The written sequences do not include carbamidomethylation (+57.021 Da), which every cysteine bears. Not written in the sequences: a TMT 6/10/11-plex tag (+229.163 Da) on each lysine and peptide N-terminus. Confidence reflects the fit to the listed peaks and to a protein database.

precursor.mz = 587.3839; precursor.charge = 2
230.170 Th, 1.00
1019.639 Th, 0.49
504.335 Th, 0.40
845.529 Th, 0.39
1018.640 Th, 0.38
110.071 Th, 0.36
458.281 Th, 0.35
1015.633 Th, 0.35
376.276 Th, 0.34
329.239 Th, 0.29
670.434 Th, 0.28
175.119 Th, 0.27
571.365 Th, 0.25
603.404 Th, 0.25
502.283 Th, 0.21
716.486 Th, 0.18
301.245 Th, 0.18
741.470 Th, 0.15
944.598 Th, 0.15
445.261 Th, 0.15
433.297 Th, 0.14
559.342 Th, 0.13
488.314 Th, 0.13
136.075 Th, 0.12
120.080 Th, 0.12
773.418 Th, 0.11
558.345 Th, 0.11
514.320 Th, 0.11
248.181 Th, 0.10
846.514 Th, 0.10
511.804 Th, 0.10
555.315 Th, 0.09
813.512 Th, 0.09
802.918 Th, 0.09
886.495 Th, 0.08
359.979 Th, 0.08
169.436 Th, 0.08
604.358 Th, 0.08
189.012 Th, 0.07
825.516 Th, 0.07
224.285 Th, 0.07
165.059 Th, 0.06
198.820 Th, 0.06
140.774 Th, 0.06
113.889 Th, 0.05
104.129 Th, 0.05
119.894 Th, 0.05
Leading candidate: VELVAGK
ID confidence: 99%
Elemental formula: C48[13C]8H98N10[15N]2O14
Error: -0.2 ppm
Share of listed intensity explained: 48%
Bond coverage: 6 of 6
Order taken from the database: none
Peaks accounted for: 230.170 whole tag, 301.245 a1, 329.239 b1, 376.276 y1, 433.297 y2, 458.281 b2, 504.335 y3, 571.365 b3, 603.404 y4, 670.434 b4, 716.486 y5, 741.470 b5, 845.529 y6

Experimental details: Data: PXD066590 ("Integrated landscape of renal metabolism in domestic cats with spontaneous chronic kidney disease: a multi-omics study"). Organism: Felis catus. Sample details: material: kidney medulla. Proteolytic enzyme: trypsin. Tandem mass spectra were obtained on Orbitrap Fusion Lumos.